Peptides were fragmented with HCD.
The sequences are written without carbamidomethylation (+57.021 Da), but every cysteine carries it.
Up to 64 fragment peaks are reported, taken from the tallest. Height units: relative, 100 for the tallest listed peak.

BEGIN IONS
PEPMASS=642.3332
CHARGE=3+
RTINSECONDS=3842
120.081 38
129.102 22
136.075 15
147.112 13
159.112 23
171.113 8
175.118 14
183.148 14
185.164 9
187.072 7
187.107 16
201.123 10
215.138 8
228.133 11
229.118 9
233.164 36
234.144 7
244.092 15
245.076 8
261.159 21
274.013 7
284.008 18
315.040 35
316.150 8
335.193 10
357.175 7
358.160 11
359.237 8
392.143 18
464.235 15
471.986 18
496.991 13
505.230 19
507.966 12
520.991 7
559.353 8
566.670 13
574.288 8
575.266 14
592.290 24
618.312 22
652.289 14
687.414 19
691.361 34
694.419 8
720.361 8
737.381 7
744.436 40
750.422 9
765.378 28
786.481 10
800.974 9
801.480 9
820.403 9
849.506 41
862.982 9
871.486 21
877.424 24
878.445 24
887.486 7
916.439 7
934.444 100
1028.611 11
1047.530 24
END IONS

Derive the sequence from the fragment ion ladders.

Since the precursor at m/z 642.3332 has charge 3+, its neutral mass is 1923.978 Da.

y series, read from the C-terminus, starting from water plus a proton (19.018):
y1 147.112: +128.094 = K
y2 234.144: +87.032 = S
y3 335.193: +101.049 = T
y4 464.235: +129.042 = E
y5 592.290: +128.055 = Q
y6 691.361: +99.071 = V
y7 820.403: +129.042 = E
y8 877.424: +57.021 = G
y9 934.444: +57.020 = G
y10 1047.530: +113.086 = L/I
From the end of the y ladder to the whole peptide (MH+): 877.46 = a gap (residues unknown)

b-ion ladder, read starting at the N-terminus, from a single proton (1.007):
b2 261.159: +260.152 = maybe F + L/I; order not shown
b? 618.312: +357.153 = a gap (residues unknown)
b? 765.378: +147.066 = F

b 765.378 plus y 1047.530 differs from the neutral mass plus two protons by 113.08 = L/I

Partial sequence: <260.152><357.153>FLLGGEVQETSK. L = Leu or Ile.

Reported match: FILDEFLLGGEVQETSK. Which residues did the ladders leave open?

FI accounts for the 260.152 gap (calc. 260.152).
LDE accounts for the 357.153 gap (calc. 357.154).
Whole peptide: calculated 1923.983 Da, measured 1923.978.

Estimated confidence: very strong
Fragment assignments: 120.08 = imm. F, 129.10 = y1-H2O, 147.11 = y1, 171.11 = int LG, 187.07 = int GE, 201.12 = int LD-CO, 228.13 = int VQ, 229.12 = int LD, 233.16 = a2, 234.14 = y2, 244.09 = int GGE, 245.08 = int DE, 261.16 = b2, 335.19 = y3, 357.18 = int EVQ, 358.16 = int LDE, 392.14 = int DEF, 464.24 = y4, 505.23 = int LDEF, 575.27 = y5-NH3, 592.29 = y5, 618.31 = b5, 691.36 = y6, 737.38 = a6, 765.38 = b6, 820.40 = y7, 877.42 = y8, 916.44 = y9-H2O, 934.44 = y9, 1047.53 = y10